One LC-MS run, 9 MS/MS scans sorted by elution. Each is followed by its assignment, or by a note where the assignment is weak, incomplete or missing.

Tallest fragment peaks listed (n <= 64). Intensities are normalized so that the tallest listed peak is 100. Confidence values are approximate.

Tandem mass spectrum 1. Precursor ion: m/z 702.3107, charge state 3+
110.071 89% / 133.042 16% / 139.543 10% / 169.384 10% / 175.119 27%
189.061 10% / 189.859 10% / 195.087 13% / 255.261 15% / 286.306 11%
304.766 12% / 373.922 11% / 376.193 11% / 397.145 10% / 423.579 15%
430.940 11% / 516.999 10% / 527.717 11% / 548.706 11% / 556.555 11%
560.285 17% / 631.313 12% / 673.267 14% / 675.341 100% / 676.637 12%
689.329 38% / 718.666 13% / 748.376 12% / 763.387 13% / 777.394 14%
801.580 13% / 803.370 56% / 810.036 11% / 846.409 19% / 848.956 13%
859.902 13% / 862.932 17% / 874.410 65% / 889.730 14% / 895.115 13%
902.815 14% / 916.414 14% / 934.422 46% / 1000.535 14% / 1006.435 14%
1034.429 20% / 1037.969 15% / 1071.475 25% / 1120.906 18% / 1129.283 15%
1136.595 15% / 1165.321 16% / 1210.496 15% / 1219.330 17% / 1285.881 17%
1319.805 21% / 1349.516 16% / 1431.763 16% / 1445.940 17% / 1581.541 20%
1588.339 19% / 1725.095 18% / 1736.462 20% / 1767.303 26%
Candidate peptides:
1. [+229.1629]-DNTENAC[+57.0215]HGSDSTTS[-18.0106]AAR	10%
2. [+229.1629]-DNTENAC[+57.0215]HGSDS[-18.0106]TTSAAR	10%
3. [+229.1629]-DNTENAC[+57.0215]HGSDST[-18.0106]TSAAR	5%
4. [+229.1629]-DNTENAC[+57.0215]HGSDSTT[-18.0106]SAAR	5%
5. none of these	70%
Peaks accounted for under the best match: 175.119 y1; 675.341 y7; 934.422 y10; 1071.475 y11; 560.285 b3; 689.329 b4; 803.370 b5; 874.410 b6; 1034.429 b7; 916.414 y10-H2O; 1210.496 b9-H2O; 846.409 a6; 195.087 int HG; 397.145 int HGSD; 110.071 imm H; 133.042 imm C(cam)

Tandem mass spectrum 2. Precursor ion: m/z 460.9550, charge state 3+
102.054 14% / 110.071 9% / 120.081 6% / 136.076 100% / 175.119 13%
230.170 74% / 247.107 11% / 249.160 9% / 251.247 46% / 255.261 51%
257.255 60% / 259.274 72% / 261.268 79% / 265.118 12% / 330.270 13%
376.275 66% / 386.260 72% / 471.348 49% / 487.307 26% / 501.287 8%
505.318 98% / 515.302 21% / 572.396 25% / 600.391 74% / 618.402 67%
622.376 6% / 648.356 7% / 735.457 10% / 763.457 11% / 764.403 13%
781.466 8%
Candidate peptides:
1. LK[+229.1629]EYIEK[+229.1629]	95%
Precursor mass error: +0.1 ppm
Peaks accounted for: 376.275 y1; 505.318 y2; 618.402 y3; 781.466 y4; 471.348 b2; 600.391 b3; 763.457 b4; 487.307 y2-H2O; 572.396 a3; 735.457 a4; 102.054 imm E; 136.076 imm Y; 230.170 cleaved tag

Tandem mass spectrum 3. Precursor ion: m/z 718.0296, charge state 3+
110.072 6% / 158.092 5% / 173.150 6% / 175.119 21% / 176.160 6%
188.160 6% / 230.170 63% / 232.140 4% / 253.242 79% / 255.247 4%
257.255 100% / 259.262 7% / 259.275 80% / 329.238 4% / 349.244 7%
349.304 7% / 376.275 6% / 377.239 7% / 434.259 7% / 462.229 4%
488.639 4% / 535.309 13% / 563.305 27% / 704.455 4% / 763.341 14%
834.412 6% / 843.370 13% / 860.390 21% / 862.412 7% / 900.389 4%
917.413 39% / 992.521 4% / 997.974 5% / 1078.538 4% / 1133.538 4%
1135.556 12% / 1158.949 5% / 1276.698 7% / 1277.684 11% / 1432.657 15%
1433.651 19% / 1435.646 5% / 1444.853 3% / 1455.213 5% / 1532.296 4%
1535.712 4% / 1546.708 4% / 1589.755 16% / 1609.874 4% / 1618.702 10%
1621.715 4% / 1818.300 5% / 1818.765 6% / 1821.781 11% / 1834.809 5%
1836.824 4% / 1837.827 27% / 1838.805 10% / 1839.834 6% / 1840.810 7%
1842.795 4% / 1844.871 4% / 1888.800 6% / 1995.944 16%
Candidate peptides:
1. [+229.1629]-FGEP[+15.9949]GEK[+229.1629]GP[+15.9949]P[+15.9949]GMTGER	60%
2. [+229.1629]-FGEP[+15.9949]GEK[+229.1629]GP[+15.9949]PGM[+15.9949]TGER	15%
3. none of these	25%
Peaks accounted for under the best match: 175.119 y1; 462.229 y4; 763.341 y7; 1589.755 y13; 377.239 b1; 434.259 b2; 563.305 b3; 862.412 b6; 1276.698 b8; 158.092 y1-NH3; 349.244 a1; 535.309 a3; 230.170 cleaved tag

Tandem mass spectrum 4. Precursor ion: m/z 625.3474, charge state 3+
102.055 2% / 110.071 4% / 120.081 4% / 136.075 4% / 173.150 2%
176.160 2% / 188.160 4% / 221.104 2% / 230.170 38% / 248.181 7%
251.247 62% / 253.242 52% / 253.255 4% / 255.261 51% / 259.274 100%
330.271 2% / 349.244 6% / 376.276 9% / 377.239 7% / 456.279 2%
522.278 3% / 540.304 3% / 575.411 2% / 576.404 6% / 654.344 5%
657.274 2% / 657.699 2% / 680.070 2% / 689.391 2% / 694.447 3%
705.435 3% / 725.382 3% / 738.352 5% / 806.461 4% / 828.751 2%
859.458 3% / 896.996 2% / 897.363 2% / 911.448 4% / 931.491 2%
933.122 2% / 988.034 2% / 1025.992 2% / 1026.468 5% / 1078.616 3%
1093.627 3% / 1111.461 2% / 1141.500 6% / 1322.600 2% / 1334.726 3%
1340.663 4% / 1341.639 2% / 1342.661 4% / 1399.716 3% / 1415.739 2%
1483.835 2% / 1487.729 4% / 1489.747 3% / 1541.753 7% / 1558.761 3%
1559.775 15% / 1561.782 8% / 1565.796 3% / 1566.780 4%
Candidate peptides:
1. [+229.1629]-FYNAADN[+0.9840]DK[+229.1629]K[+229.1629]	90%
Precursor mass error: +0.7 ppm
Peaks accounted for: 376.276 y1; 1078.616 y5; 1334.726 y8; 377.239 b1; 540.304 b2; 654.344 b3; 725.382 b4; 911.448 b6; 1026.468 b7; 1141.500 b8; 349.244 a1; 120.081 imm F; 136.075 imm Y; 230.170 cleaved tag

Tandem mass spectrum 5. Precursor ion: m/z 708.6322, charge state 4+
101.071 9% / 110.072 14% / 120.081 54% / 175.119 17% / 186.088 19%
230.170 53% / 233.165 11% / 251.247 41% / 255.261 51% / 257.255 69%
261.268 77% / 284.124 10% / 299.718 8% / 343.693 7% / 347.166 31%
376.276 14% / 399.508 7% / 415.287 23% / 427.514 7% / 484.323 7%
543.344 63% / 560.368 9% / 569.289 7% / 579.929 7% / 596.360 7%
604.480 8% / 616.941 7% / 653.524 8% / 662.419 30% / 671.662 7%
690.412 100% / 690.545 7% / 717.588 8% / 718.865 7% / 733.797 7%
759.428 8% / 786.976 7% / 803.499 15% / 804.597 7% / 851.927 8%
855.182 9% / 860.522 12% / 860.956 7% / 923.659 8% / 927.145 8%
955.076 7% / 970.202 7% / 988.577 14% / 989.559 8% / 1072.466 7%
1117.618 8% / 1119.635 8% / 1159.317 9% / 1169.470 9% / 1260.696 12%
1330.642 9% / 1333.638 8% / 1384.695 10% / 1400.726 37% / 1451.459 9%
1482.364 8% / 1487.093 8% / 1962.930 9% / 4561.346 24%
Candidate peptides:
1. K[+229.1629]GQFIGQIDAGSPADAGGLK[+229.1629]DGDR	90%
Precursor mass error: +0.6 ppm
Peaks accounted for: 175.119 y1; 347.166 y3; 989.559 y7; 1117.618 y9; 1400.726 y12; 415.287 b2; 543.344 b3; 690.412 b4; 803.499 b5; 860.522 b6; 988.577 b7; 662.419 a4; 186.088 int AGG; 284.124 int PAD; 101.071 imm Q; 120.081 imm F; 230.170 cleaved tag

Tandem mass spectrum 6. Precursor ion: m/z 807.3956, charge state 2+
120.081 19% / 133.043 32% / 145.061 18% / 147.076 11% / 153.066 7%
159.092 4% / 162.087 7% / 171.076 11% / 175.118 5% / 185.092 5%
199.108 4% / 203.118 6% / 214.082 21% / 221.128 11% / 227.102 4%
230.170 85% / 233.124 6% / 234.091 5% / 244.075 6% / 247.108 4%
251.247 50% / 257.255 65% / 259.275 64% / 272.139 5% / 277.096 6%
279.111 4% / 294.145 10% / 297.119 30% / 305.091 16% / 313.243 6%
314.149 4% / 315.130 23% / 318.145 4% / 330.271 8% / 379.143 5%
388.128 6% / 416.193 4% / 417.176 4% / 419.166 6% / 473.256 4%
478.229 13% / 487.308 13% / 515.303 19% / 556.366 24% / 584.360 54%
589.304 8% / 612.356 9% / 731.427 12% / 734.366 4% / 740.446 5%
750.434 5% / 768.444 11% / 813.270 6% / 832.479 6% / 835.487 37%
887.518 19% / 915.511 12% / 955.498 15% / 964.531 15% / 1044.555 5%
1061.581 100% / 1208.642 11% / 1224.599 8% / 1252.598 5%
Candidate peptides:
1. SGC[+57.0215]TFPEK[+229.1629]PSFQ	99%
Precursor mass error: +0.5 ppm
Peaks accounted for: 147.076 y1; 294.145 y2; 478.229 y4; 835.487 y5; 964.531 y6; 1061.581 y7; 1208.642 y8; 145.061 b2; 305.091 b3; 734.366 b11++; 1044.555 y7-NH3; 388.128 b4-H2O; 277.096 a3; 584.360 int PEK[+229.1629]; 731.427 int FPEK[+229.1629]; 768.444 int PEK[+229.1629]PS; 915.511 int PEK[+229.1629]PSF; 120.081 imm F; 133.043 imm C(cam); 230.170 cleaved tag

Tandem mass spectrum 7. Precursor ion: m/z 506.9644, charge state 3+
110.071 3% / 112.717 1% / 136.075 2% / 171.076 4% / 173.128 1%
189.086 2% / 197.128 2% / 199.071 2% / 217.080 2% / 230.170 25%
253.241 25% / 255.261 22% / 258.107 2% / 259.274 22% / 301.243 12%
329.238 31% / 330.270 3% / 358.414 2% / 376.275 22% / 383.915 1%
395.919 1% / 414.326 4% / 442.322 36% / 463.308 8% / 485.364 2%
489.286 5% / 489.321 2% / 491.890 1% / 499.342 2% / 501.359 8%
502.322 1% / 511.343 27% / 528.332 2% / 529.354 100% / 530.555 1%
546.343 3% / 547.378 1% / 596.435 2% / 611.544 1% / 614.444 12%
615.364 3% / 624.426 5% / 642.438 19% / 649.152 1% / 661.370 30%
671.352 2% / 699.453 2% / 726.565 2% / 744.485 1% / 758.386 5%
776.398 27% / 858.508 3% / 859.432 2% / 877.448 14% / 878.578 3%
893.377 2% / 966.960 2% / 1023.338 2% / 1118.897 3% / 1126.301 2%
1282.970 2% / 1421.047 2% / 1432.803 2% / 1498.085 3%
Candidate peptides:
1. [+229.1629]-VISLTDDT[-18.0106]SK[+229.1629]	85%
2. none of these	15%
Precursor mass error: +0.5 ppm
Peaks accounted for: 376.275 y1; 463.308 y2; 546.343 y3; 661.370 y4; 776.398 y5; 877.448 y6; 329.238 b1; 442.322 b2; 529.354 b3; 642.438 b4; 858.508 b6; 528.332 y3-H2O; 758.386 y5-H2O; 859.432 y6-H2O; 511.343 b3-H2O; 624.426 b4-H2O; 301.243 a1; 414.326 a2; 501.359 a3; 614.444 a4; 171.076 int T[-18.0106]S; 189.086 int TD-CO; 199.071 int DT[-18.0106]; 217.080 int TD; 230.170 cleaved tag

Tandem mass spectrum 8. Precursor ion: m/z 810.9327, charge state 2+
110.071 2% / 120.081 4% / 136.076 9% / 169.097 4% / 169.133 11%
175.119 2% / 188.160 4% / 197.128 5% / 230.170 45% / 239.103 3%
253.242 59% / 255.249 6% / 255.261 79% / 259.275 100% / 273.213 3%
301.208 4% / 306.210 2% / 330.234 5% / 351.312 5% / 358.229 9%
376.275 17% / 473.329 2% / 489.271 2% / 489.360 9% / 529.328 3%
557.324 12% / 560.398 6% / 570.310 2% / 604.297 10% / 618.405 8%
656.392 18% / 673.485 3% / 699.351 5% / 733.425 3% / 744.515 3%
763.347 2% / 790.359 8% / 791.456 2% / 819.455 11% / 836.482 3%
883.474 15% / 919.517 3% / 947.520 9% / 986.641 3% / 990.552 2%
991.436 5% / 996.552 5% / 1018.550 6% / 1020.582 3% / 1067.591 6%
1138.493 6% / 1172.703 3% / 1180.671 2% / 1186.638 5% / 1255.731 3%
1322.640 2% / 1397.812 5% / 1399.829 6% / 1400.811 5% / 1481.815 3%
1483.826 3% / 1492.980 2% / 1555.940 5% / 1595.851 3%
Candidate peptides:
1. [+229.1629]-GAAGAVYQAPAPVYG	85%
2. none of these	15%
Precursor mass error: -0.1 ppm; Peptide ends: one end was not made by the enzyme
Peaks accounted for: 239.103 y2; 358.229 b2; 557.324 b5; 656.392 b6; 819.455 b7; 947.520 b8; 1018.550 b9; 1186.638 b11; 330.234 a2; 529.328 a5; 791.456 a7; 919.517 a8; 990.552 a9; 136.076 imm Y; 230.170 cleaved tag

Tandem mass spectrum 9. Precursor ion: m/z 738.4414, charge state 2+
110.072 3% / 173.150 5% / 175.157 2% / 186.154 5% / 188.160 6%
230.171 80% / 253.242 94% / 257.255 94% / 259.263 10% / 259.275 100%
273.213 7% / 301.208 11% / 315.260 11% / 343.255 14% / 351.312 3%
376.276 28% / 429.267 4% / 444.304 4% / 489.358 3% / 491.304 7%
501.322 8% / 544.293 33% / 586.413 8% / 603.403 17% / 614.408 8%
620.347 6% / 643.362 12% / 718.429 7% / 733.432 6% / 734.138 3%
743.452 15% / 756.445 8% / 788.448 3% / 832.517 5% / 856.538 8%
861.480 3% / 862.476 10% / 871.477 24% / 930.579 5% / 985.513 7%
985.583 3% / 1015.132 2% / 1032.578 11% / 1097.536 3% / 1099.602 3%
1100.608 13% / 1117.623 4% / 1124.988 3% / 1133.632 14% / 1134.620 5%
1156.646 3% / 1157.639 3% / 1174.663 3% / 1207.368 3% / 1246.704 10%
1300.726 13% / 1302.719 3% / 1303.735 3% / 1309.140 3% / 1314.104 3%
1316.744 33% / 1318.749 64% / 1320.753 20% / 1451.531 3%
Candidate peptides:
1. [+229.1629]-AQDVLDNLK[+229.1629] isolated at M+2	99%
Peaks accounted for: 376.276 y1; 489.358 y2; 603.403 y3; 718.429 y4; 930.579 y6; 301.208 b1; 429.267 b2; 544.293 b3; 643.362 b4; 756.445 b5; 871.477 b6; 985.513 b7; 1156.646 y8-NH3; 273.213 a1; 230.171 cleaved tag; 1157.639 y8-NH3 M+1

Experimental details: The material is from Mytilus galloprovincialis. Digestion: trypsin. The mass spectrometer was LTQ Orbitrap Elite.